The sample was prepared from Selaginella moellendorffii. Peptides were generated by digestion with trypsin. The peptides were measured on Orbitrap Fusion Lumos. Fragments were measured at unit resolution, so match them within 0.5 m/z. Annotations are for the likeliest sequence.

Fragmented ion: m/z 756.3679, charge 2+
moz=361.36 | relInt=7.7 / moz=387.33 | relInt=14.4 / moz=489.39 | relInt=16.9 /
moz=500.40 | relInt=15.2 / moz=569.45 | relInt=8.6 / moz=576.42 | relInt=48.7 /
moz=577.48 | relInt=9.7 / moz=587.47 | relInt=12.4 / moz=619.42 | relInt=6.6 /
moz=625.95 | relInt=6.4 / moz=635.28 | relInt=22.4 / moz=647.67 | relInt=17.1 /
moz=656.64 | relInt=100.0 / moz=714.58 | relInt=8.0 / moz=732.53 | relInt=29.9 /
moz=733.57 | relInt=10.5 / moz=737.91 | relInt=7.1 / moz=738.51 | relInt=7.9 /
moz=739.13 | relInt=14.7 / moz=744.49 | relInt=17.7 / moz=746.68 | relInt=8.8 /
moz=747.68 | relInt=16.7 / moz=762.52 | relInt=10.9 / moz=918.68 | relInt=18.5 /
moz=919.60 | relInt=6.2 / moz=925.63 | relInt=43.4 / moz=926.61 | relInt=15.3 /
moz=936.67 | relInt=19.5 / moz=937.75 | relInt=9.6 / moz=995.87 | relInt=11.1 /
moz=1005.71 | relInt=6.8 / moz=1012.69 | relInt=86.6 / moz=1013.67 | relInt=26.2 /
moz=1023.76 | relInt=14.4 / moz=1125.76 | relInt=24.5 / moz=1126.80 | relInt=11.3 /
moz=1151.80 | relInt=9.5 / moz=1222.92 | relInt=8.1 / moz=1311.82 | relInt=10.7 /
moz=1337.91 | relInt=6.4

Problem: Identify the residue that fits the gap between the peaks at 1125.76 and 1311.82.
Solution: The separation is 186.06, consistent with tryptophan (W) at residue mass 186.08.

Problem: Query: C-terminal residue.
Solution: Residue: arginine (R).

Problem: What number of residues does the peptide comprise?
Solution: 12 residues long.

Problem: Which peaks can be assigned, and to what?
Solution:
- y3+, 361.36
- y4+, 489.39
- y5+, 576.42
- y6+, 762.52
- y7+, 925.63
- y8+, 1012.69
- y9+, 1125.76
- y10+, 1311.82
- y10++, 656.64
- b3+, 387.33
- b4+, 500.40
- b5+, 587.47
- b7+, 936.67
- b8+, 1023.76
- b9+, 1151.80
- b11+, 1337.91
- y6-H2O+, 744.49
- y10-H2O++, 647.67
- b5-H2O+, 569.45
- b6-H2O+, 732.53
- b7-H2O+, 918.68
- b8-H2O+, 1005.71
- parent-H2O++, 747.68
- y5+ isotope, 577.48
- b6-H2O+ isotope, 733.57
- b7-H2O+ isotope, 919.60
- y7+ isotope, 926.61
- b7+ isotope, 937.75
- y8+ isotope, 1013.67
- y9+ isotope, 1126.80

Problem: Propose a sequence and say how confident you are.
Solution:
1. SIWLSYWSQADR - 99%